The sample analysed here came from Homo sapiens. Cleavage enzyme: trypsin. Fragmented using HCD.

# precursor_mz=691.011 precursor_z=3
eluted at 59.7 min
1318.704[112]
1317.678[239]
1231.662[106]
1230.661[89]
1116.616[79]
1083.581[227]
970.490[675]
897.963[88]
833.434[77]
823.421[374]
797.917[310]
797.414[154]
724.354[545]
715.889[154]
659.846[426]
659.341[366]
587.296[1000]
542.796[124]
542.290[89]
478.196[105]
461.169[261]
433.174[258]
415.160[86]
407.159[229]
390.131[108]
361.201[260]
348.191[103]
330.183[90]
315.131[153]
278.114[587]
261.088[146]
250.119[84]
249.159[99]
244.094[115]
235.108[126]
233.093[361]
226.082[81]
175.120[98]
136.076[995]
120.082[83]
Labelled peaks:
- 175.120: y1
- 361.201: y2
- 587.296: y4
- 724.354: y5
- 823.421: y6
- 970.490: y7
- 1083.581: y8
- 542.290: y8++
- 1230.661: y9
- 1317.678: y10
- 659.341: y10++
- 715.889: y11++
- 797.414: y12++
- 278.114: b2
- 407.159: b3
- 478.196: b4
- 261.088: b2-NH3
- 390.131: b3-NH3
- 461.169: b4-NH3
- 250.119: a2
- 226.082: int. NE-H2O
- 235.108: int. AY
- 244.094: int. NE
- 315.131: int. NEA
- 348.191: int. AYI
- 120.082: immonium F
- 136.076: immonium Y
- 659.846: y10++ isotope
- 1231.662: y9 isotope
Ranking:
#1 YNEAYISFLFVHPEWR: 0.99
Modifications: none; Matched intensity: 83%; Source protein: Cysteine-rich protein 2-binding protein (KAT14, Q9H8E8); Protein positions: 696-711; Species: Homo sapiens; Precursor neutral mass: 2070.011 Da; Stretches of unproven order: Y1-N2, P13-E14